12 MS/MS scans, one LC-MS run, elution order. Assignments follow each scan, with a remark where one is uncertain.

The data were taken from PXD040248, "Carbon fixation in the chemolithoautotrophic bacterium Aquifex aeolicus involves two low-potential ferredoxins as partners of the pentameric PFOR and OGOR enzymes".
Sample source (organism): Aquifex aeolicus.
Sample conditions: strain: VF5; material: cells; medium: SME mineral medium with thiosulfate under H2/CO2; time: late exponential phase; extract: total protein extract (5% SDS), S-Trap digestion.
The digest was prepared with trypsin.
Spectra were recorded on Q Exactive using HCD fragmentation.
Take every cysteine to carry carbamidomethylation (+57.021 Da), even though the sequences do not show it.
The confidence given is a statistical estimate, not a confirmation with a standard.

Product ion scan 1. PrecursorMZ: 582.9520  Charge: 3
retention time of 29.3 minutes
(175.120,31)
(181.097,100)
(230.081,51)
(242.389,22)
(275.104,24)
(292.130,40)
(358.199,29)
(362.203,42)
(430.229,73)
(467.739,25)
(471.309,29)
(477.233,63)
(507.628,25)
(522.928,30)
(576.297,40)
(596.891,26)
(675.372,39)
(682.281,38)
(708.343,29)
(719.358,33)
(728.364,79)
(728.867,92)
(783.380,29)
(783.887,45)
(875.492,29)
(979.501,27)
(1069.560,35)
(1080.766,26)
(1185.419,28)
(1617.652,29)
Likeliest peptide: YQGGSNAGHTVVVN(+0.98)SQK, 0.90
Formula: C73H115N23O27
Calculated monoisotopic mass: 1745.8333 Da
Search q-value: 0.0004
Organism: Aquifex aeolicus
Measured neutral mass: 1745.834 Da
Matched peaks: 275.104 b2-NH3, 292.130 b2, 362.203 y3, 477.233 y4, 576.297 y5, 675.372 y6, 719.358 y15-H2O 2+, 728.364 y15 2+, 728.867 y15 2+ iso1, 783.380 y16-H2O 2+, 783.887 y16-NH3 2+, 875.492 y8, 1069.560 y10

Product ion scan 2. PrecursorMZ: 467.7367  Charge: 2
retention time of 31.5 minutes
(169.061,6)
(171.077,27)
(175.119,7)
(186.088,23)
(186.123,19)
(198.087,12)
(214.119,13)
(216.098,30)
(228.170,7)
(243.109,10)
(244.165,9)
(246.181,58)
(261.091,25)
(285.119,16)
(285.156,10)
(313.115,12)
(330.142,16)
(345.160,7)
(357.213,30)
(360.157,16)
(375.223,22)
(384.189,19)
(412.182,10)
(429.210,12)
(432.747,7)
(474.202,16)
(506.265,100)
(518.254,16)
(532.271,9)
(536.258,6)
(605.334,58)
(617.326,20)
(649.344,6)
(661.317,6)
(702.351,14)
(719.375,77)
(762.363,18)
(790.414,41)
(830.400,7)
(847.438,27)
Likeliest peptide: SGANVMEVK, 0.99
Formula: C38H67N11O14S
Calculated monoisotopic mass: 933.4590 Da
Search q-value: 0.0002
Organism: Aquifex aeolicus
Measured neutral mass: 933.459 Da
Matched peaks: 186.088 int(AN), 186.123 int(NV-CO), 198.087 b3-H2O, 214.119 int(NV), 216.098 b3, 228.170 y2-H2O, 243.109 int(GAN), 246.181 y2, 261.091 int(ME), 285.156 int(ANV), 313.115 b4-NH3, 330.142 b4, 345.160 int(NVM), 357.213 y3-H2O, 360.157 int(VME), 375.223 y3, 412.182 b5-NH3, 429.210 b5, 474.202 int(NVME), 506.265 y4, 605.334 y5, 702.351 y6-NH3, 719.375 y6, 790.414 y7, 847.438 y8

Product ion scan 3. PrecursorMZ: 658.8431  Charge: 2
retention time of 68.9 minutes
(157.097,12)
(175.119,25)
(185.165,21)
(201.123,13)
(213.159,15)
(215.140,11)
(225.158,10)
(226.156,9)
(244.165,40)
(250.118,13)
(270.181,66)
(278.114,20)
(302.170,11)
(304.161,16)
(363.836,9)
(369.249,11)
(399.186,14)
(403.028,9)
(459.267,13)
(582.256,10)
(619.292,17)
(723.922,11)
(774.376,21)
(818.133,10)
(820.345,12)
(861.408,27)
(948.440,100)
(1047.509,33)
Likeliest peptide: GVLVSSN(+0.98)AENVAR, 0.85 or GVLVSSNAEN(+0.98)VAR, 0.05
Same sequence; the site is what is uncertain.
Formula: C54H93N17O21
Calculated monoisotopic mass: 1315.6732 Da
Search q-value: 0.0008
Organism: Aquifex aeolicus
Measured neutral mass: 1315.672 Da
Matched peaks, assuming the first: 157.097 b2, 175.119 y1, 185.165 int(VL-CO), 213.159 int(VL), 270.181 b3, 369.249 b4, 459.267 y4, 774.376 y7, 861.408 y8, 948.440 y9, 1047.509 y10

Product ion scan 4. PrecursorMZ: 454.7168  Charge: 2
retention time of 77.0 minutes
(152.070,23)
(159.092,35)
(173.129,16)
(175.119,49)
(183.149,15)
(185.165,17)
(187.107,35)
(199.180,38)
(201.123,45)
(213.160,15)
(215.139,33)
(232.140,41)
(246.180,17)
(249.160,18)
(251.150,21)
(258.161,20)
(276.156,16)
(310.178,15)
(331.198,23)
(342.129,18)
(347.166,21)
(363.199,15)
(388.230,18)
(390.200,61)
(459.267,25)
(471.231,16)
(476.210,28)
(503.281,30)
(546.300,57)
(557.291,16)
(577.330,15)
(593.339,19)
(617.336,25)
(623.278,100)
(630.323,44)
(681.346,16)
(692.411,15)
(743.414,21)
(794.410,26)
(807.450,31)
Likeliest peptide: VWFEN(+0.98)GR, 0.99
Formula: C42H57N11O12
Calculated monoisotopic mass: 907.4188 Da
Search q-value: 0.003
Organism: Aquifex aeolicus
Measured neutral mass: 907.419 Da
Matched peaks: 159.092 imm W, 175.119 y1, 232.140 y2, 258.161 a2, 347.166 y3, 476.210 y4, 623.278 y5

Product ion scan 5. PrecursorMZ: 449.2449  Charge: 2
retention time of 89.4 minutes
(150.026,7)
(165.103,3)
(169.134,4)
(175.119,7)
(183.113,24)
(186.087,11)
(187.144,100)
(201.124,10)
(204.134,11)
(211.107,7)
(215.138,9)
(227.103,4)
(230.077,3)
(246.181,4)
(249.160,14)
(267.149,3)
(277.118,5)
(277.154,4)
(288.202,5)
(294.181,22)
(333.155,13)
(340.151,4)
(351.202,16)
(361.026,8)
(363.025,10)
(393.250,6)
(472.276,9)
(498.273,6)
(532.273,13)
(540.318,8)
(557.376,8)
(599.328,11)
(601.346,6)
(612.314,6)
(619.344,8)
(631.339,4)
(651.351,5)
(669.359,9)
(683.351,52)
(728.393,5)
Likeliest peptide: TIANFFGK, 0.99
Formula: C43H64N10O11
Calculated monoisotopic mass: 896.4756 Da
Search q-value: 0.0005
Organism: Aquifex aeolicus
Measured neutral mass: 896.475 Da
Matched peaks: 186.087 int(AN), 187.144 a2, 204.134 y2, 215.138 b2, 333.155 int(ANF), 351.202 y3, 498.273 y4, 612.314 y5, 683.351 y6

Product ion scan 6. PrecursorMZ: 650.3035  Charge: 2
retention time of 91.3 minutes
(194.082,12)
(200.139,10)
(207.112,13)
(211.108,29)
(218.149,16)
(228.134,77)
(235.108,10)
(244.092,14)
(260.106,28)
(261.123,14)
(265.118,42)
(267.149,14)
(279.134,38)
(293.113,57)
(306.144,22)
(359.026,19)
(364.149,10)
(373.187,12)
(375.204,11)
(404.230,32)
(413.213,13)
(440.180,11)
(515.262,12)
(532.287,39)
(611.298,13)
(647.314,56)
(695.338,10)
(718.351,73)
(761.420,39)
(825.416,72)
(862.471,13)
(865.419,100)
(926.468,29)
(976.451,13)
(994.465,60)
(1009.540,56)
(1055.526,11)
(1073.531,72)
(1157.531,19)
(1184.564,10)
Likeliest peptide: AAYEFAN(+0.98)QWAK, 0.98
Formula: C61H82N14O18
Calculated monoisotopic mass: 1298.5932 Da
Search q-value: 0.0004
Organism: Aquifex aeolicus
Measured neutral mass: 1298.592 Da
Matched peaks: 200.139 y2-H2O, 218.149 y2, 306.144 b3, 364.149 int(AYE), 404.230 y3, 440.180 int(YEF), 515.262 y4-NH3, 532.287 y4, 647.314 y5, 718.351 y6, 865.419 y7, 976.451 y8-H2O, 994.465 y8, 1157.531 y9

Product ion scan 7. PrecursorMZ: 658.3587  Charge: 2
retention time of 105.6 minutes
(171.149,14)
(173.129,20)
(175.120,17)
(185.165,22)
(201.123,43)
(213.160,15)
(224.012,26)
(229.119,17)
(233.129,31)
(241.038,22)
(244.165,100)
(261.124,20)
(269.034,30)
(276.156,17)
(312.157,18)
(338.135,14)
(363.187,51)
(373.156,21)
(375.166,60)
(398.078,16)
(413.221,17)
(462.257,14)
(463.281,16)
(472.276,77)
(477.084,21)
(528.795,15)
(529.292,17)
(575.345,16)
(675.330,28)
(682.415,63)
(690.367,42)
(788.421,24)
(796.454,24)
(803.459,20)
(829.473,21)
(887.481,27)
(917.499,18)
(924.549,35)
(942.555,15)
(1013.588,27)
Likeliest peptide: DITVVLGVNEEK, 0.80
Measured neutral mass: 1314.703 Da
Matched peaks: 201.123 a2, 229.119 b2, 276.156 y2, 312.157 b3-H2O, 675.330 y6, 788.421 y7, 887.481 y8

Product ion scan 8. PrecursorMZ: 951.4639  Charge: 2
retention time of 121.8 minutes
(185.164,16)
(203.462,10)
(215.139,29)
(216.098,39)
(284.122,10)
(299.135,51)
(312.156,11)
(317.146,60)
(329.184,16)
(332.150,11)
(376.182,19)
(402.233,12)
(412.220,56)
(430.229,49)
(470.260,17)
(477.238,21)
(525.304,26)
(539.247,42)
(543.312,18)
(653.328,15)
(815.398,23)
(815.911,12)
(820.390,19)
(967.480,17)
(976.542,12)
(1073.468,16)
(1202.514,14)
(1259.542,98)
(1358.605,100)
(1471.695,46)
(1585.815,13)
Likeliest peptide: TNTLIVGEEEYLYNDK at M+1, 0.99
Formula: C84H129N19O31
Calculated monoisotopic mass: 1899.9102 Da
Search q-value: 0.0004
Organism: Aquifex aeolicus
Measured neutral mass: 1900.913 Da (M+1 peak)
Matched peaks: 215.139 int(TL), 216.098 b2, 299.135 b3-H2O, 317.146 b3, 329.184 int(NTL), 376.182 y3, 402.233 a4, 412.220 b4-H2O, 430.229 b4, 525.304 b5-H2O, 539.247 y4, 543.312 b5, 815.398 y6, 1073.468 y8, 1202.514 y9, 1259.542 y10, 1358.605 y11, 1471.695 y12

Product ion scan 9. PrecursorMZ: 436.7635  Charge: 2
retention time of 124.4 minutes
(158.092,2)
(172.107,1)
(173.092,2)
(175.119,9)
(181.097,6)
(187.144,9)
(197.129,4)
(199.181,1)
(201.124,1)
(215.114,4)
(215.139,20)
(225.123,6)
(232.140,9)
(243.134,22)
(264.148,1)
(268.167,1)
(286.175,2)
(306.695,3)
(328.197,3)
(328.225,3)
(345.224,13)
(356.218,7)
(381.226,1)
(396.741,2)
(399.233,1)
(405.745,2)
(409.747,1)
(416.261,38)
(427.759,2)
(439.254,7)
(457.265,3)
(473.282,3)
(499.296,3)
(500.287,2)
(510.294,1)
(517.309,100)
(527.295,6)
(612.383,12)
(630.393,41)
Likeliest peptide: (+27.99)-TILTAIGR, 0.90
Formula: C38H69N11O12
Calculated monoisotopic mass: 871.5127 Da
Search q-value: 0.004
Organism: Aquifex aeolicus
Measured neutral mass: 871.512 Da
Matched peaks: 158.092 y1-NH3, 173.092 int(TA), 175.119 y1, 215.114 y2-NH3, 215.139 a2, 225.123 b2-H2O, 232.140 y2, 243.134 b2, 268.167 int(LTA-H2O), 286.175 int(LTA), 306.695 y6-H2O 2+, 328.197 y3-NH3, 328.225 a3, 345.224 y3, 356.218 b3, 399.233 y4-NH3, 416.261 y4, 427.759 precursor-H2O 2+, 439.254 b4-H2O, 457.265 b4, 499.296 y5-H2O, 500.287 y5-NH3, 510.294 b5-H2O, 517.309 y5, 612.383 y6-H2O, 630.393 y6

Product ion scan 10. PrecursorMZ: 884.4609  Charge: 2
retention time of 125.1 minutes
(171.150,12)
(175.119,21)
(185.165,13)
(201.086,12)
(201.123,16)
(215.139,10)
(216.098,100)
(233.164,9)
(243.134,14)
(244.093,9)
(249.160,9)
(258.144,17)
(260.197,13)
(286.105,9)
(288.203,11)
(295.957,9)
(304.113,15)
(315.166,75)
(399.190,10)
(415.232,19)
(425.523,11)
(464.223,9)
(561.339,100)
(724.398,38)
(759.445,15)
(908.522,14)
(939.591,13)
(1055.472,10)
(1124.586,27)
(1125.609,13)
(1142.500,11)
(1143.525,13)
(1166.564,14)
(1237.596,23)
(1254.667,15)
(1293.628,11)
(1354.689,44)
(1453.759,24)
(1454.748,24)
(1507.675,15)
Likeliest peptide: SQVVTESEALYPGFIK, 0.99
Formula: C81H126N18O26
Calculated monoisotopic mass: 1766.9091 Da
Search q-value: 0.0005
Organism: Aquifex aeolicus
Measured neutral mass: 1766.907 Da
Matched peaks: 201.086 int(EA), 201.123 int(VT), 216.098 b2, 260.197 y2, 315.166 b3, 415.232 int(PGFI), 561.339 y5, 724.398 y6, 908.522 y8, 1354.689 y12, 1453.759 y13

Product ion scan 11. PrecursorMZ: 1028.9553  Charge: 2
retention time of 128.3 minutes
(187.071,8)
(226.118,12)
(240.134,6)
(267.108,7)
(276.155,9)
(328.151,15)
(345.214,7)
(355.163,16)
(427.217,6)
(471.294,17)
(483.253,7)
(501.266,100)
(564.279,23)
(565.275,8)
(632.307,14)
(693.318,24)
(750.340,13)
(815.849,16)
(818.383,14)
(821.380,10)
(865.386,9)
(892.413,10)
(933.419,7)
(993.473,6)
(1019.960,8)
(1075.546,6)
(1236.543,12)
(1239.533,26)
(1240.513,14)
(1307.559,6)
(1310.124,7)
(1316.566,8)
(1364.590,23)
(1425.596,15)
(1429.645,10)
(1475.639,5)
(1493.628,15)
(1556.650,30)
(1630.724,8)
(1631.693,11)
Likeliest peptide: (+27.99)-IGEVHEGAATMDWMPQEK, 0.85
Formula: C88H133N23O30S2
Calculated monoisotopic mass: 2055.9030 Da
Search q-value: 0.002
Organism: Aquifex aeolicus
Measured neutral mass: 2055.896 Da
Matched peaks: 187.071 int(GE), 226.118 int(PQ), 267.108 int(HE), 276.155 y2, 328.151 b3, 355.163 int(PQE), 427.217 b4, 483.253 y4-H2O, 501.266 y4, 564.279 b5, 632.307 y5, 693.318 b6, 750.340 b7, 815.849 y14 2+, 818.383 y6, 821.380 b8, 865.386 y15 2+, 892.413 b9, 933.419 y7, 993.473 b10, 1019.960 precursor-H2O 2+, 1236.543 y10, 1239.533 b12, 1307.559 y11, 1364.590 y12, 1425.596 b13, 1475.639 y13-H2O, 1493.628 y13, 1556.650 b14, 1630.724 y14

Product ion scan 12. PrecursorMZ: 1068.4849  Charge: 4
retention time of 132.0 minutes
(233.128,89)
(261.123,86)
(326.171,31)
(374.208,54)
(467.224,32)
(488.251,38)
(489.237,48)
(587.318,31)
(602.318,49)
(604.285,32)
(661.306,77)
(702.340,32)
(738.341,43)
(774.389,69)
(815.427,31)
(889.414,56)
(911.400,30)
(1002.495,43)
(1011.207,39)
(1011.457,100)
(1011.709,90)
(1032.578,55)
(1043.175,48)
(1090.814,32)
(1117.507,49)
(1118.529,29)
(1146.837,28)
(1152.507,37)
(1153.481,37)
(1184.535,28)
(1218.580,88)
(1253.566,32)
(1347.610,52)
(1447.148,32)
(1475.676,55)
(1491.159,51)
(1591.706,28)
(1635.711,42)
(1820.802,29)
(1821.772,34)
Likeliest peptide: LDPYLNVDAGTMSPYQHGEVYVTEDGAETDLDLGHYER at M+1, 0.85
Formula: C186H273N47O67S
Calculated monoisotopic mass: 4268.9121 Da
Organism: Aquifex aeolicus
Measured neutral mass: 4269.910 Da (M+1 peak)
Matched peaks: 233.128 int(PY-CO), 261.123 int(PY), 326.171 b3, 374.208 int(PYL), 467.224 y3, 488.251 int(PYLN), 489.237 b4, 587.318 int(PYLNV), 602.318 b5, 604.285 y4, 661.306 y5, 738.341 y13 2+, 774.389 y6, 815.427 b7, 889.414 y7, 1002.495 y8, 1011.207 y36 4+, 1011.457 y36 4+ iso1, 1011.709 y36 4+ iso2, 1152.507 y31 3+, 1184.535 y21 2+, 1218.580 y10, 1347.610 y11, 1447.148 y25 2+, 1475.676 y13, 1820.802 y16